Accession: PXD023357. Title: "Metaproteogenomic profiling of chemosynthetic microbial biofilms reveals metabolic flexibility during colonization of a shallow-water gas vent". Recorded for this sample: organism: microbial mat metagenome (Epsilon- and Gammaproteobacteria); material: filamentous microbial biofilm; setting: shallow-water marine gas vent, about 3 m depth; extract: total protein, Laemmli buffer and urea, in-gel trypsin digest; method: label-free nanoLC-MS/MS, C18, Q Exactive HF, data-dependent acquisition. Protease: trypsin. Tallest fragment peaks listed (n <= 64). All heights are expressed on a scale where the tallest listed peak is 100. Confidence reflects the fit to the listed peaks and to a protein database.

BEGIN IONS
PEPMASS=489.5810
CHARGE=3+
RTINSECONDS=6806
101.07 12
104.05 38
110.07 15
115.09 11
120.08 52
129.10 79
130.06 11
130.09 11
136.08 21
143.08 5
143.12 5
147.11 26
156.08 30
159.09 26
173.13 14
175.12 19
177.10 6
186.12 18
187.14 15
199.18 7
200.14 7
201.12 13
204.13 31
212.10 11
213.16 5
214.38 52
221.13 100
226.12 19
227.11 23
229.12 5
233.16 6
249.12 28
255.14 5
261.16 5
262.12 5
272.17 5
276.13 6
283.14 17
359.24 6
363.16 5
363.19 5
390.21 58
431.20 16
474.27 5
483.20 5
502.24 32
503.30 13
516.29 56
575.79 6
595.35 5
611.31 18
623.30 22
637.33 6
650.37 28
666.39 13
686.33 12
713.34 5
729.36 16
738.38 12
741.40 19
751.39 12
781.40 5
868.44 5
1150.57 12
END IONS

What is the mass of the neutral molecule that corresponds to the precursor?
Result 1465.721 Da; calc: (m/z − 1.00728) × 3.

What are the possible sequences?
MGKPNASMFIWGK (confident)

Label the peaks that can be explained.
147.11 y1, 204.13 y2, 390.21 y3, 503.30 y4, 650.37 y5, 781.40 y6, 868.44 y7, 1150.57 y10, 575.79 y10 2+, 686.33 b7, 129.10 y1-H2O, 130.09 y1-NH3, 186.12 y2-H2O, 623.30 b11-H2O 2+, 283.14 int(PNA), 104.05 imm. M, 120.08 imm. F, 159.09 imm. W

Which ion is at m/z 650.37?
For m/z 650.37, the assignment is y5: the last 5 residues (FIWGK), charge 1+.